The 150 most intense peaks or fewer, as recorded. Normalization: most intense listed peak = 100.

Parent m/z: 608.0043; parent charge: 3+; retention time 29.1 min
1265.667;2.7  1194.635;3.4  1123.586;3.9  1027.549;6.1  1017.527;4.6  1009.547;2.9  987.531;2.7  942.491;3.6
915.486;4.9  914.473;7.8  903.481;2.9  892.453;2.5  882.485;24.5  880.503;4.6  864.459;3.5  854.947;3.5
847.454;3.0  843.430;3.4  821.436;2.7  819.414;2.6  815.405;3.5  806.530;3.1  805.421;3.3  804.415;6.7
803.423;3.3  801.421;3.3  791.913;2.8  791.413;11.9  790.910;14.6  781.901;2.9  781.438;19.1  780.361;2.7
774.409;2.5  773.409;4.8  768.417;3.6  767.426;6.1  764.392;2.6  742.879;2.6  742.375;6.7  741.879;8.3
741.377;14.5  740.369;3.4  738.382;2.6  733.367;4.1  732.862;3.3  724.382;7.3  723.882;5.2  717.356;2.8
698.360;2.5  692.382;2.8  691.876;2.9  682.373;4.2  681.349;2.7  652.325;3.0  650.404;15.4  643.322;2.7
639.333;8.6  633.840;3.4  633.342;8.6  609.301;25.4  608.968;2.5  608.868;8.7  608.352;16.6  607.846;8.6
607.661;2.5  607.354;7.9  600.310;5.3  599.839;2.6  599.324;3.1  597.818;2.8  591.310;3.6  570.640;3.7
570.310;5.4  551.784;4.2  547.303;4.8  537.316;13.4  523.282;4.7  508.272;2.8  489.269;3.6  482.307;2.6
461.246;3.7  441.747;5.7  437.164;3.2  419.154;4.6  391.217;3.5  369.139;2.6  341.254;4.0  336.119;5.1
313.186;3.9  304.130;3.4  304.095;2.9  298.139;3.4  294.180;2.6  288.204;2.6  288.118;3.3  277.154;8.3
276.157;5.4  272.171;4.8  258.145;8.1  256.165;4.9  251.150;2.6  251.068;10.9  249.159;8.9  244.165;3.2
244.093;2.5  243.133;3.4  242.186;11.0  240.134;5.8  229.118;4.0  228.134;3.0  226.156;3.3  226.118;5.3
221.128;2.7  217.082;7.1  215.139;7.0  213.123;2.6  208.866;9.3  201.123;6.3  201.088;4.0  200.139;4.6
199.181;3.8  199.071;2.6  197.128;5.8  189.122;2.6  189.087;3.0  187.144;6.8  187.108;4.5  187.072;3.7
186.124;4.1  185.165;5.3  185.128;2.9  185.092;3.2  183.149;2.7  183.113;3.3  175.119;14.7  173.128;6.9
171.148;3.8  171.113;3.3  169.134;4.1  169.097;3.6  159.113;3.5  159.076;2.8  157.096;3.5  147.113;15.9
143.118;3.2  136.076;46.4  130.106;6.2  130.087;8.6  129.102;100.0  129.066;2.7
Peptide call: IKVSEAANELKTYVEK (prob. 99%)
Modifications: none
Chemical formula: C81H136N20O27
Monoisotopic mass: 1820.9884 Da
Error: +1.5 ppm
Cleavages seen: 13 of 15
Precursor neutral mass: 1820.991 Da
Annotation:
y1-H2O 129.102
y1-NH3 130.087
y1-H2O iso1 130.106
Imm-Y 136.076
y1 147.113
b2 242.186
y2-H2O 258.145
y2 276.157
SEA internal 288.118
b3 341.254
y15+++ 570.310
y15+++ iso1 570.640
y10++ 597.818
y11++ 633.342
y11++ iso1 633.840
y5 639.333
b7-NH3 682.373
b13++ 724.382
y13-NH3++ 732.862
y13-NH3++ iso1 733.367
y13++ 741.377
y13++ iso1 741.879
y13++ iso2 742.375
y13++ iso3 742.879
y6 767.426
y14-H2O++ 781.901
y14++ 790.910
y14++ iso1 791.413
y14++ iso2 791.913
y15++ 854.947
y7 880.503
b9 942.491
y8 1009.547
y9 1123.586
y10 1194.635
y11 1265.667

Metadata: The sample originates from Pocillopora acuta. Experimental condition: material: whole larvae (pool of 10); time: planula larva. Peptides were produced with trypsin as the protease. Run on Q Exactive HF, fragmented with HCD.